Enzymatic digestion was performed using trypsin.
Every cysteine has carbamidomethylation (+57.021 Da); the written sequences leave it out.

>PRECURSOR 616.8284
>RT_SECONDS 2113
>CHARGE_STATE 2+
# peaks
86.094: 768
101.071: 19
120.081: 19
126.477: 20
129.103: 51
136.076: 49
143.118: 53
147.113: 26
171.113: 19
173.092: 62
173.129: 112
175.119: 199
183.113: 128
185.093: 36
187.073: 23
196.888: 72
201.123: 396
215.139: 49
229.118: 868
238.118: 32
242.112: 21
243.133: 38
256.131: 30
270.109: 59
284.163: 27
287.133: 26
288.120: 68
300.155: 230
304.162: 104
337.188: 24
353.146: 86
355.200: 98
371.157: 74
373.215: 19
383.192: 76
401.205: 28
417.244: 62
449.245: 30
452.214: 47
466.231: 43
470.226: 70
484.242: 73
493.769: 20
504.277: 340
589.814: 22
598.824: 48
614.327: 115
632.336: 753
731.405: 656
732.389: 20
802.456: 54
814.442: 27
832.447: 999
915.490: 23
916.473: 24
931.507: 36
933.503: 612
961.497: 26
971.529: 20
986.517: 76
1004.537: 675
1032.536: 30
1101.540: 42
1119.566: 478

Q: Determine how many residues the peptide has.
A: The peptide is 11 residues long.

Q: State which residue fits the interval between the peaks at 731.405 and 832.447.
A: Taking the difference yields 101.042, in agreement with threonine (T), residue mass 101.048.

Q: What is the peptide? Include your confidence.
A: IDATTVQSIER - confident, 99%

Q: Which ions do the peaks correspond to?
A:
| m/z | ion |
|---|---|
| 175.119 | y(1) |
| 304.162 | y(2) |
| 417.244 | y(3) |
| 504.277 | y(4) |
| 632.336 | y(5) |
| 731.405 | y(6) |
| 832.447 | y(7) |
| 933.503 | y(8) |
| 1004.537 | y(9) |
| 1119.566 | y(10) |
| 229.118 | b(2) |
| 300.155 | b(3) |
| 401.205 | b(4) |
| 287.133 | y(2)-17 |
| 614.327 | y(5)-18 |
| 814.442 | y(7)-18 |
| 915.490 | y(8)-18 |
| 916.473 | y(8)-17 |
| 986.517 | y(9)-18 |
| 493.769 | y(9)-18^2 |
| 383.192 | b(4)-18 |
| 484.242 | b(5)-18 |
| 201.123 | a(2) |
| 173.092 | internal-AT |
| 187.073 | internal-DA |
| 215.139 | internal-IE-28 |
| 243.133 | internal-IE |
| 270.109 | internal-DAT-18 |
| 288.120 | internal-DAT |
| 101.071 | Imm-Q |